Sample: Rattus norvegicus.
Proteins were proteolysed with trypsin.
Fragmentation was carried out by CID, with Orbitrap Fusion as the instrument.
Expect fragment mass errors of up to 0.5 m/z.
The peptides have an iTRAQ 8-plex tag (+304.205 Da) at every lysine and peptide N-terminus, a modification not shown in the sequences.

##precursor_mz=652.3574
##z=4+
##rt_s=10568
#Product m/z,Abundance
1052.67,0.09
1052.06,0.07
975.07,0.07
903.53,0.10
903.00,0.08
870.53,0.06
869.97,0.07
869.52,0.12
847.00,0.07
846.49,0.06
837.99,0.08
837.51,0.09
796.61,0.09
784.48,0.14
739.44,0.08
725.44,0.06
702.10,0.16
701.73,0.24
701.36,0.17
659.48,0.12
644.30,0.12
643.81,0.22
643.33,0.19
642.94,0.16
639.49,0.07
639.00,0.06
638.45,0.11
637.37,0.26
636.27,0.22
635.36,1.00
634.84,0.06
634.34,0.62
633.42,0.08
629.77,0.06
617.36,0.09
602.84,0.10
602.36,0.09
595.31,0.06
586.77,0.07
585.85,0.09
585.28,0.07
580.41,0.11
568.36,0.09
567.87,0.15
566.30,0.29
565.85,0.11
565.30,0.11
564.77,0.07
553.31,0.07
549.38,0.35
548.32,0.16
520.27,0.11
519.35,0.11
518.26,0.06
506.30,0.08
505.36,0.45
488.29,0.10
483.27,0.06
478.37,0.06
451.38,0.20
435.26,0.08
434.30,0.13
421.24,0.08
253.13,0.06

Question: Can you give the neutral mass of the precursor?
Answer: Take the m/z, subtract 1.00728, multiply what remains by 4, and you get 2605.400 Da.

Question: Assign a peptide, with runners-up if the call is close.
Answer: EAPGPINFTVFLTMFGEK
Confidence: confident
Other possibilities: none in contention

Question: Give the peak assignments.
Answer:
- b1, 434.30
- y1, 451.38
- b2, 505.36
- b2 13C, 506.30
- y2, 580.41
- b3, 602.36
- y3, 637.37
- y3 13C, 638.45
- y8 2+, 639.00
- b4, 659.48
- y4, 784.48
- b13-H2O 2+, 837.51
- b13 2+, 846.49
- b6 or y12 2+, 869.52
- b14-H2O 2+, 903.00

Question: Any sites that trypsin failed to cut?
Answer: None present.

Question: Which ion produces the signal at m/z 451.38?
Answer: The ion y1 gives the peak at m/z 451.38; it corresponds to the last residue (K), charge 1+.